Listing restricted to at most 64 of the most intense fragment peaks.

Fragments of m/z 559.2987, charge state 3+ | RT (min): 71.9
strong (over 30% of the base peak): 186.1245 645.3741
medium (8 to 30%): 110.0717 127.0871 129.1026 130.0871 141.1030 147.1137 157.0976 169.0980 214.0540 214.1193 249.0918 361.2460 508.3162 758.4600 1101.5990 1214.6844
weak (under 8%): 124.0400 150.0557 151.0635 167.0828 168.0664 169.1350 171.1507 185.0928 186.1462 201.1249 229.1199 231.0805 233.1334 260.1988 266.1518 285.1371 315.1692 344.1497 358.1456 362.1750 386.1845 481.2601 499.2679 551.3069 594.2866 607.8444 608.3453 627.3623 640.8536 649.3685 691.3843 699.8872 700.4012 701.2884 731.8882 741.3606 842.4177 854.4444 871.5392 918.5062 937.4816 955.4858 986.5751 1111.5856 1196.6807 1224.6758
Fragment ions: a_2 = 186.1245 | y_5 = 645.3741 | int TM[+15.9949] = 249.0918 | y_9 = 1101.5990 | y_10 = 1214.6844 | b_2 = 214.1193 | y_4 = 508.3162 | y_1 = 147.1137 | y_6 = 758.4600 | imm(H) = 110.0717 | y_1-H2O = 129.1026 | y_3 = 361.2460 | y_1-NH3 = 130.0871 | y_8 = 986.5751 | y_2 = 260.1988 | y_7 = 871.5392 | y_5-H2O = 627.3623 | int IDD = 344.1497 | y_12-CH4SO²⁺ = 699.8872 | y_10²⁺ 13C = 608.3453 | int HF = 285.1371 | y_9²⁺ = 551.3069 | int IHFT = 499.2679 | y_10²⁺ = 607.8444 | int TM[+15.9949]-H2O = 231.0805 | int TM[+15.9949]I = 362.1750 | y_10-H2O = 1196.6807 | y_12²⁺ = 731.8882 | int HFT = 386.1845 | int ID = 229.1199 | int VT = 201.1249 | b_3 = 315.1692
Candidate: NVTM[+15.9949]IDDLIHFTLK (near certain, 99%)
Mods: oxidation on M4
Precursor mass error: +5.5 ppm
Matched intensity: 67%
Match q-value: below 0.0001
Source protein: Cytochrome b-c1 complex subunit 1, mitochondrial (COR1, P07256)
Residues: 336-349
Species: Saccharomyces cerevisiae
Precursor neutral mass: 1674.874 Da
Residues whose order the peaks leave open: N1-V2

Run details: The sample analysed here came from Saccharomyces cerevisiae. The digesting enzyme was trypsin. Fragmentation was carried out by HCD.